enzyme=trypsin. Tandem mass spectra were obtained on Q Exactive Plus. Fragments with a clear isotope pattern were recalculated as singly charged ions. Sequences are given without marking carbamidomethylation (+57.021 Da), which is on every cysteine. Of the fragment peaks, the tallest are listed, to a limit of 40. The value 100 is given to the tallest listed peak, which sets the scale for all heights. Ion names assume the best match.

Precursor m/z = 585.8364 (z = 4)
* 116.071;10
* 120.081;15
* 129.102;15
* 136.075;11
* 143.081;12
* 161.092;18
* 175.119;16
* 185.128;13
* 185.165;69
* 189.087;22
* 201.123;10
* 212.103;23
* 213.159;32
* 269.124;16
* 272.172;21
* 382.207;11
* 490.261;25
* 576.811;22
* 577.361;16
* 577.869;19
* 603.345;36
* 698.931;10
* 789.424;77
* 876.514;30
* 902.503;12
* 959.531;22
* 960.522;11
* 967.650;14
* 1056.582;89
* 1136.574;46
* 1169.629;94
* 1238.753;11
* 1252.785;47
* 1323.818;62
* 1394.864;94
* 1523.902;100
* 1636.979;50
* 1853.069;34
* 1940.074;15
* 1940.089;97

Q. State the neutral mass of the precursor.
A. Using (m/z − 1.00728) × 4, the mass is 2339.316 Da.

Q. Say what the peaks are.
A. 1523.902: y14; 1940.089: y18; 1394.864: y13; 185.165: a2; 1323.818: y12; 1636.979: y15; 1252.785: y11; 1853.069: y17; 213.159: b2; 876.514: y16(2+); 189.087: int. ST; 161.092: int. ST-28; 577.361: y10(2+); 175.119: y1; 967.650: y8; 185.128: int. AL; 143.081: int. AA; 201.123: int. LS

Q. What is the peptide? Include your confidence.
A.
- VLSTSTDLEAAVADALKKPVRR [confident, 99%]

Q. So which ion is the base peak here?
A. The peak at m/z 1523.902 is the ion y14, which here means the last 14 residues (EAAVADALKKPVRR), charge 1+.

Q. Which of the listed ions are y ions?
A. y1, y8, y10, y11, y12, y13, y14, y15, y16, y17 and y18.

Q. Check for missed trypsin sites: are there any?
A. The missed-cleavage count is 2, with no cut after K17 and R21.

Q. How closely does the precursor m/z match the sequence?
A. Error -0.3 ppm vs. calculated m/z 585.8366.